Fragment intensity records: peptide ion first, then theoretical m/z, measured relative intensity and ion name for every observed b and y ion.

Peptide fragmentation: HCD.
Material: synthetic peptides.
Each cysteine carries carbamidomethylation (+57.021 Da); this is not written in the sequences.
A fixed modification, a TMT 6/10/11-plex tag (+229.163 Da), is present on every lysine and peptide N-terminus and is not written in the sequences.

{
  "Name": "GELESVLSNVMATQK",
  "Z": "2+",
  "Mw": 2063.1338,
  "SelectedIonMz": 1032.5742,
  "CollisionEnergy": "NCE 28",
  "peak_list": [[376.276, 669, "y1"], [416.234, 410, "b2"], [504.334, 350, "y2"], [529.318, 340, "b3"], [605.382, 629, "y3"], [658.361, 889, "b4"], [676.419, 569, "y4"], [745.393, 410, "b5"], [807.460, 749, "y5"], [844.461, 999, "b6"], [906.528, 440, "y6"], [957.545, 889, "b7"], [1020.571, 340, "y7"], [1044.578, 350, "b8"], [1107.603, 829, "y8"], [1158.620, 230, "b9"], [1220.687, 839, "y9"], [1257.689, 539, "b10"], [1319.755, 160, "y10"], [1388.729, 310, "b11"], [1406.787, 500, "y11"], [1459.766, 290, "b12"]]
}

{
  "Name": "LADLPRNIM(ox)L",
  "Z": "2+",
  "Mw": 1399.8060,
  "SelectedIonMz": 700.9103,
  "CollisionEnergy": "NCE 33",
  "peak_list": [[279.137, 87, "y2"], [343.254, 217, "b1"], [414.291, 87, "b2"], [448.282, 87, "b6^2"], [505.303, 87, "b7^2"], [529.318, 999, "b3"], [561.845, 87, "b8^2"], [635.363, 174, "b9^2"], [642.402, 261, "b4"], [759.418, 87, "y6"], [872.502, 304, "y7"], [1058.566, 87, "y9"]]
}

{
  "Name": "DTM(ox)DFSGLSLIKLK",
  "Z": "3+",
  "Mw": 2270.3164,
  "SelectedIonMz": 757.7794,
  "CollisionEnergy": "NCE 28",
  "peak_list": [[345.197, 290, "b1"], [376.276, 549, "y1"], [423.812, 250, "y3^2"], [446.245, 80, "b2"], [480.355, 230, "y4^2"], [489.360, 400, "y2"], [536.897, 220, "y5^2"], [580.413, 310, "y6^2"], [636.955, 70, "y7^2"], [665.465, 160, "y8^2"], [708.307, 470, "b4"], [708.981, 140, "y9^2"], [782.516, 999, "y10^2"], [840.029, 60, "y11^2"], [846.618, 200, "y3"], [855.376, 60, "b5"], [891.989, 170, "b12^2"], [913.547, 50, "y12^2"], [948.531, 190, "b13^2"], [959.702, 140, "y4"], [964.071, 90, "y13^2"], [999.429, 80, "b7"]]
}

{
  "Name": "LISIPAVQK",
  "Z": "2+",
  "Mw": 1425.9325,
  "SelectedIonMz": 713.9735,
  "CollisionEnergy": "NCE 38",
  "peak_list": [[343.254, 749, "b1"], [376.276, 320, "y1"], [386.250, 40, "y5^2"], [456.338, 440, "b2"], [504.334, 290, "y2"], [543.370, 839, "b3"], [603.403, 130, "y3"], [656.454, 390, "b4"], [674.440, 60, "y4"], [753.507, 20, "b5"], [771.493, 999, "y5"], [824.544, 60, "b6"], [884.577, 60, "y6"], [923.613, 40, "b7"], [971.609, 150, "y7"], [1051.671, 20, "b8"], [1084.693, 100, "y8"]]
}

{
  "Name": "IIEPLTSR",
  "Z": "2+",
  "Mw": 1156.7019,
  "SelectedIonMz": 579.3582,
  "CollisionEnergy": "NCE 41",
  "peak_list": [[175.119, 420, "y1"], [262.151, 80, "y2"], [343.254, 509, "b1"], [363.199, 80, "y3"], [456.338, 350, "b2"], [476.283, 20, "y4"], [573.336, 869, "y5"], [585.381, 999, "b3"], [682.434, 120, "b4"], [702.378, 100, "y6"], [795.518, 160, "b5"], [815.462, 290, "y7"], [896.565, 30, "b6"]]
}

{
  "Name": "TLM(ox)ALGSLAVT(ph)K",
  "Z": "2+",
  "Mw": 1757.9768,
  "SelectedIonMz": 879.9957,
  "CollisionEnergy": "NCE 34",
  "peak_list": [[331.218, 300, "b1"], [376.276, 999, "y1"], [444.302, 380, "b2"], [557.290, 40, "y2"], [591.337, 180, "b3"], [662.374, 190, "b4"], [727.395, 40, "y4"], [775.459, 180, "b5"], [832.480, 120, "b6"], [919.512, 80, "b7"], [1032.596, 70, "b8"], [1103.633, 140, "b9"], [1202.702, 90, "b10"]]
}

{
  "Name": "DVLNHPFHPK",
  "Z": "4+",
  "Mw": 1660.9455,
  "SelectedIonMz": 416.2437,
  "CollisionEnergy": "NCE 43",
  "peak_list": [[237.168, 340, "y2^2"], [305.697, 90, "y3^2"], [345.197, 909, "b1"], [376.276, 999, "y1"], [404.729, 80, "b5^2"], [427.758, 10, "y5^2"], [444.266, 500, "b2"], [453.256, 10, "b6^2"], [473.328, 859, "y2"], [557.350, 240, "b3"], [610.387, 20, "y3"], [671.393, 350, "b4"], [808.451, 40, "b5"]]
}

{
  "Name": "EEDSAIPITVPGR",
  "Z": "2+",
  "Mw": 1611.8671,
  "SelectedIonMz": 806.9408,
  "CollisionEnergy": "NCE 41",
  "peak_list": [[175.119, 350, "y1"], [232.140, 30, "y2"], [329.193, 529, "y3"], [359.213, 230, "b1"], [428.262, 110, "y4"], [488.255, 150, "b2"], [529.309, 110, "y5"], [603.282, 549, "b3"], [642.393, 30, "y6"], [690.314, 480, "b4"], [739.446, 310, "y7"], [761.352, 999, "b5"], [852.530, 50, "y8"], [874.436, 599, "b6"], [923.567, 40, "y9"], [971.488, 30, "b7"], [1010.599, 270, "y10"], [1084.572, 30, "b8"], [1125.626, 50, "y11"], [1254.669, 50, "y12"]]
}

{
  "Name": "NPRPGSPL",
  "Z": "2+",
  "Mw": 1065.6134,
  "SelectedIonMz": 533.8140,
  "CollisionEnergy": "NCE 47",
  "peak_list": [[132.102, 20, "y1"], [229.155, 999, "y2"], [316.187, 60, "y3"], [344.213, 889, "b1"], [347.714, 10, "b4^2"], [373.208, 10, "y4"], [376.224, 50, "b5^2"], [419.740, 30, "b6^2"], [441.266, 70, "b2"], [468.267, 20, "b7^2"], [470.261, 220, "y5"], [597.367, 20, "b3"], [626.362, 20, "y6"], [723.415, 190, "y7"], [838.473, 20, "b6"]]
}

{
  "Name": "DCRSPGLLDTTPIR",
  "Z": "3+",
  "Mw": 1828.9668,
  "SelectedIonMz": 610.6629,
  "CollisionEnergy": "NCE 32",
  "peak_list": [[175.119, 555, "y1"], [331.168, 278, "b3^2"], [345.197, 555, "b1"], [374.684, 166, "b4^2"], [385.256, 166, "y3"], [451.721, 55, "b6^2"], [486.303, 55, "y4"], [508.263, 111, "b7^2"], [564.805, 111, "b8^2"], [587.351, 833, "y5"], [622.319, 999, "b9^2"], [672.843, 111, "b10^2"], [702.378, 333, "y6"], [723.366, 333, "b11^2"], [743.396, 611, "y13^2"], [815.462, 222, "y7"], [828.435, 166, "b13^2"], [985.568, 55, "y9"], [1082.620, 222, "y10"], [1169.652, 55, "y11"]]
}

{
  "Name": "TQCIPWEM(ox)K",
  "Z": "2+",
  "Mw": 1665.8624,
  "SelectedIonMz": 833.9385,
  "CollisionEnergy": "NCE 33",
  "peak_list": [[331.218, 288, "b1"], [376.276, 258, "y1"], [459.276, 134, "b2"], [468.247, 21, "y5^2"], [523.311, 134, "y2"], [619.307, 773, "b3"], [652.354, 62, "y3"], [732.391, 999, "b4"], [829.444, 41, "b5"], [838.433, 31, "y4"], [935.486, 381, "y5"], [1015.523, 62, "b6"], [1048.570, 31, "y6"], [1144.566, 196, "b7"], [1208.600, 21, "y7"], [1291.601, 10, "b8"], [1336.659, 21, "y8"]]
}